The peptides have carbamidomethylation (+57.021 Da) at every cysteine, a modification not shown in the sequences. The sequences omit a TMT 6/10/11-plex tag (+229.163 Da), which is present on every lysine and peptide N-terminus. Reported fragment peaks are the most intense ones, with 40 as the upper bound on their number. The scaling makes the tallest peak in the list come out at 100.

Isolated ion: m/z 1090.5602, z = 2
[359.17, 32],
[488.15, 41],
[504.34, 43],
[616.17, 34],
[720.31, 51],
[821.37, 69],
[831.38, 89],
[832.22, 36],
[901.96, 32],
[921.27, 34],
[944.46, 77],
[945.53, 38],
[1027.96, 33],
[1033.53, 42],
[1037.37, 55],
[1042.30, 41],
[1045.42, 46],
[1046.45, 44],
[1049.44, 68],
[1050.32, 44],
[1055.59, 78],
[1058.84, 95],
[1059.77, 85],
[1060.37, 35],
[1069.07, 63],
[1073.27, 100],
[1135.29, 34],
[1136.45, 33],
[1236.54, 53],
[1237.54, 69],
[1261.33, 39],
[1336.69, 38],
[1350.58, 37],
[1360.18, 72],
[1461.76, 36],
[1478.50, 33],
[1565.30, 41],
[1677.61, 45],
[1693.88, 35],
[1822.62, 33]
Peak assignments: y6 = 720.31, y7 = 821.37, y11 = 1236.54, b1 = 359.17, b2 = 488.15, b3 = 616.17, b5 = 831.38, b6 = 944.46, b7 = 1045.42, b5 isotope = 832.22, b6 isotope = 945.53
Interpretation: EEQSQITSQVTGQIGW(+3.99)R, moderate
Precursor neutral mass: 2179.106 Da

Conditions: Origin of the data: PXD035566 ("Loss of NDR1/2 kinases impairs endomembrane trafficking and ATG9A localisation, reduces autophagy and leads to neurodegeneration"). The origin of the sample is Mus musculus. Recorded for this sample: strain: C57BL/6J background; material: hippocampus; time: postnatal day 20; extract: total proteome (phospho-enrichment flow-through), high-pH reversed-phase fraction; tmt mix: 5 control and 5 Ndr1/2 double knockout hippocampi; fraction: high-pH fraction 4. The protein sample was treated with trypsin for digestion. Acquisition: CID on Orbitrap Eclipse. Fragment tolerance: 0.5 m/z.